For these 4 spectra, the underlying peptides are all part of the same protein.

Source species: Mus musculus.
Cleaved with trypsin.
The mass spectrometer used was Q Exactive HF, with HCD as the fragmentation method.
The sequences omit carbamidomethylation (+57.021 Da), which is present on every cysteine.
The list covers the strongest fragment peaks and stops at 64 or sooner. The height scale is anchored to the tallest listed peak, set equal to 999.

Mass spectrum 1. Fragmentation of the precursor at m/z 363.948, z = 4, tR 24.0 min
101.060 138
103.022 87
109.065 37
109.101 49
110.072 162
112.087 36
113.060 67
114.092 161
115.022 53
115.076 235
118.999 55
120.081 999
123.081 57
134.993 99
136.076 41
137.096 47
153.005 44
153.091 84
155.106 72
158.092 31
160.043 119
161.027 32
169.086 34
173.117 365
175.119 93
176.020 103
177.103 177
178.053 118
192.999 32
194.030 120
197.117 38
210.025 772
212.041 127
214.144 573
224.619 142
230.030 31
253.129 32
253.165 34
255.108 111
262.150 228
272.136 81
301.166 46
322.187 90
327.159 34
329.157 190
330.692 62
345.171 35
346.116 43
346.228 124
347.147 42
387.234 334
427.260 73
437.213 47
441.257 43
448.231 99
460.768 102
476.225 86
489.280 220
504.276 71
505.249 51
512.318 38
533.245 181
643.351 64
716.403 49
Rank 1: DRGFGFIRLESR - 0.99
Peak annotations:
mz,ion
175.119,y1
262.150,y2
504.276,y4
330.692,y5^2+
387.234,y6^2+
460.768,y7^2+
489.280,y8^2+
272.136,b2
329.157,b3
476.225,b4
533.245,b5
158.092,y1-17
643.351,y5-17
255.108,b2-17
448.231,a4
505.249,a5
512.318,int(IRLE)
112.087,Imm-R-17
120.081,Imm-F

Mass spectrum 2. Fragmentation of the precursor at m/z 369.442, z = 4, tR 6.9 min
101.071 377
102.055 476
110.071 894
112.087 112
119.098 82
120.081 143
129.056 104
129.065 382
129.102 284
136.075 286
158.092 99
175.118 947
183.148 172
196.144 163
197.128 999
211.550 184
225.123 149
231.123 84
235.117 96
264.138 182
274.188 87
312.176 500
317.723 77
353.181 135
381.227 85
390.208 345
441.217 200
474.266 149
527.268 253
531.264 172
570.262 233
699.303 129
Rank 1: QIQLRHEEEHR - 0.99
Peak annotations:
mz,ion
175.118,y1
312.176,y2
441.217,y3
570.262,y4
699.303,y5
158.092,y1-17
225.123,b2-17
353.181,b3-17
101.071,a1
102.055,Imm-E
110.071,Imm-H
112.087,Imm-R-17

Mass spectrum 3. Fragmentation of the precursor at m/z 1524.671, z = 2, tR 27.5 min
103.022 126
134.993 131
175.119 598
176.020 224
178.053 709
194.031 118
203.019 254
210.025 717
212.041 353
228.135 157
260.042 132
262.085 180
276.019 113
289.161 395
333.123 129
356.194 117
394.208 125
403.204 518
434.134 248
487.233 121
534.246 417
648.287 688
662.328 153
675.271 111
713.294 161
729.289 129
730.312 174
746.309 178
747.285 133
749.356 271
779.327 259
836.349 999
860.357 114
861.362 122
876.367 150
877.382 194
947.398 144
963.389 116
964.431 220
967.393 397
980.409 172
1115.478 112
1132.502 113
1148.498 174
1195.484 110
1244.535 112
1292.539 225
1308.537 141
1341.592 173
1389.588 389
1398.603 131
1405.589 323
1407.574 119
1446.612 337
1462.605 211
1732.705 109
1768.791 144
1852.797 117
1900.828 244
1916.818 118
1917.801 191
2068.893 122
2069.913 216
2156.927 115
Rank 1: GAINM[Oxidation]GDAFSPAPAGTQGPPPMMGMNMNNR - 0.95
Peak annotations:
mz,ion
175.119,y1
289.161,y2
403.204,y3
534.246,y4
648.287,y5
779.327,y6
836.349,y7
967.393,y8
1195.484,y10
1292.539,y11
1389.588,y12
1446.612,y13
1900.828,y18
2068.893,y20
356.194,b4
675.271,b7
746.309,b8
980.409,b10
1148.498,b12
729.289,b8-17
876.367,b9-17
963.389,b10-17
228.135,int(IN)
262.085,int(NM[Oxidation])
394.208,int(PAPAG)
434.134,int(NM[Oxidation]GD)
2069.913,y20 isotope

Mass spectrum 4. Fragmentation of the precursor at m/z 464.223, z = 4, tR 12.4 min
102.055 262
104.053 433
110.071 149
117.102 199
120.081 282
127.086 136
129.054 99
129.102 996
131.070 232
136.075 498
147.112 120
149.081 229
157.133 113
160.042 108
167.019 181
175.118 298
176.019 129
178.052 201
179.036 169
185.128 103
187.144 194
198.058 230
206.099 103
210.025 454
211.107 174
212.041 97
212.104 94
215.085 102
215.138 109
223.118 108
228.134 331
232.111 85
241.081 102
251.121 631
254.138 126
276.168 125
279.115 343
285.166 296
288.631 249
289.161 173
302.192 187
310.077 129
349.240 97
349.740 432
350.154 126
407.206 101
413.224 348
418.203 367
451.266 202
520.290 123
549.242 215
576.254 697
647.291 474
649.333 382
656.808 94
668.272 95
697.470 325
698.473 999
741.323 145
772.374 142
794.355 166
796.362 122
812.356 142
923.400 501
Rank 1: RQQEGGFKPNYMENR - 0.99
Peak annotations:
mz,ion
175.118,y1
289.161,y2
418.203,y3
549.242,y4
923.400,y7
656.808,y11^2+
285.166,b2
413.224,b3
102.055,Imm-E
104.053,Imm-M
120.081,Imm-F
136.075,Imm-Y

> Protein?
Paraspeckle component 1 (Pspc1, Q8R326).

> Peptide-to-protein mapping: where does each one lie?
DRGFGFIRLESR (115-126), QIQLRHEEEHR (346-356), RQQEGGFKPNYMENR (373-387), GAINMGDAFSPAPAGTQGPPPMMGMNMNNR (400-429).

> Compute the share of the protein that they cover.
covered=68; length=523 residues; coverage=13%